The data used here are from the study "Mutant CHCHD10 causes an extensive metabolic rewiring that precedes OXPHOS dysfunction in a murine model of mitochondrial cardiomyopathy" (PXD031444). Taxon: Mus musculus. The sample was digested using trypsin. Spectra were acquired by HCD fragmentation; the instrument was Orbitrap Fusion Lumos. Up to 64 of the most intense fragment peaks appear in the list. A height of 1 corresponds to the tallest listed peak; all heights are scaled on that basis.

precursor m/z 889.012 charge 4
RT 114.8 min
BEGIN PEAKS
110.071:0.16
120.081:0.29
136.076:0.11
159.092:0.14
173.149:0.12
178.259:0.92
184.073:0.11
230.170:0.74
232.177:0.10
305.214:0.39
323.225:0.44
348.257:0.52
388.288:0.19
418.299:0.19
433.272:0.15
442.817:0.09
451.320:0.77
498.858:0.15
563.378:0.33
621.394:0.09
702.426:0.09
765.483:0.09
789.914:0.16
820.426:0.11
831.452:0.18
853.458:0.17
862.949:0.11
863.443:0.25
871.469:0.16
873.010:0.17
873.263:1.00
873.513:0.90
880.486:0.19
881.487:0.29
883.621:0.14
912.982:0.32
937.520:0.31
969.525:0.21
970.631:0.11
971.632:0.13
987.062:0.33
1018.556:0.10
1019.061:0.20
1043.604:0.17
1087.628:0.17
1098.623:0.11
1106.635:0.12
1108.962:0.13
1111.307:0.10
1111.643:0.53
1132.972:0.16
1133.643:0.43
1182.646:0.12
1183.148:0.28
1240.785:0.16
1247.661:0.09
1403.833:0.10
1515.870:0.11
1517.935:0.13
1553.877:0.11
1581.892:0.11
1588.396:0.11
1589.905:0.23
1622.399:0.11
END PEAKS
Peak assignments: 451.320 (y1), 883.621 (y2), 498.858 (y3(2+)), 563.378 (y4(2+)), 1240.785 (y5), 1403.833 (y6), 702.426 (y6(2+)), 433.272 (b2), 789.914 (b13(2+)), 863.443 (b14(2+)), 912.982 (b15(2+)), 969.525 (b16(2+)), 1019.061 (b17(2+)), 873.010 (p-CH4SO(4+)), 120.081 (F immonium), 136.076 (Y immonium), 159.092 (W immonium), 305.214 (tag ion)
Ranking:
#1 (tmtpro)-GAWSN(deam)VLRGM(ox)GGAFVLVLYDEIK(tmtpro)K(tmtpro) (0.60)
#2 (tmtpro)-GAWSNVLRGM(ox)GGAFVLVLYDEIK(tmtpro)K(tmtpro) selected as M+1 (0.10)